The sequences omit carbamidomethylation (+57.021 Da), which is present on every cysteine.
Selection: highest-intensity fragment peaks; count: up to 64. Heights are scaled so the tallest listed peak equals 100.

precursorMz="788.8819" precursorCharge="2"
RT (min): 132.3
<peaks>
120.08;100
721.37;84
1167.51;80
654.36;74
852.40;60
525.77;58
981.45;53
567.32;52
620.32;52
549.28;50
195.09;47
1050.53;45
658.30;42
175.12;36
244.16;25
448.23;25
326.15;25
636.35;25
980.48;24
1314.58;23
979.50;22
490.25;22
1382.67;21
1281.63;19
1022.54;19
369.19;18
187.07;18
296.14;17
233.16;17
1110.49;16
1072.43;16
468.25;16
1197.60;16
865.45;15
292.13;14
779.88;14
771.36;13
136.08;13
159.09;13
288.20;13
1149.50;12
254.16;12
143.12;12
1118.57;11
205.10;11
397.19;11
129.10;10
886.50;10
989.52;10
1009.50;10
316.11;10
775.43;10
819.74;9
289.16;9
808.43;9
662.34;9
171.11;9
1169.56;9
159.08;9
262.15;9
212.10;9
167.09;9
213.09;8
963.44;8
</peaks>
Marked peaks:
m/z 175.12: y1
m/z 262.15: y2
m/z 662.34: y6
m/z 775.43: y7
m/z 989.52: y9
m/z 1118.57: y10
m/z 1281.63: y11
m/z 1382.67: y12
m/z 195.09: b2
m/z 296.14: b3
m/z 658.30: b12++
m/z 167.09: a2
m/z 779.88: prec-H2O++
m/z 136.08: imm. Y
Candidate sequences: {"GHTYEDVLASIESR": "high, 99%"}
Theoretical neutral mass: 1575.7529 Da
Precursor mass error: -2.3 ppm
Matched intensity: 17%
Cleavages seen: 8 of 13
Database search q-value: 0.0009
Measured neutral mass: 1575.749 Da
Residues whose order the peaks leave open: G1-H2, D6-V7, A9-E12
Probably co-isolated: RPDVVSPGGNAFGEEMTATCLR (3+), giving b2 254.16, y2 288.20, b3 369.19, y3 448.23, b4 468.25, y4 549.28, b5 567.32, y5 620.32, b6 654.36, y6 721.37, b8 808.43, y7 852.40, b9 865.45, b10 979.50, y8 981.45, b11 1050.53, y9 1110.49, y10 1167.51, b12 1197.60, y11 1314.58

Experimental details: Sample source (organism): Phormidium sp. OSCR. Recorded for this sample: material: cell pellet; treatment: 13C-bicarbonate (2% 13C); setting: stirred photobioreactor, 16:8 h light:dark. Protease for the digest: trypsin. The peptide ions were fragmented by HCD; the mass spectrometer was Q Exactive.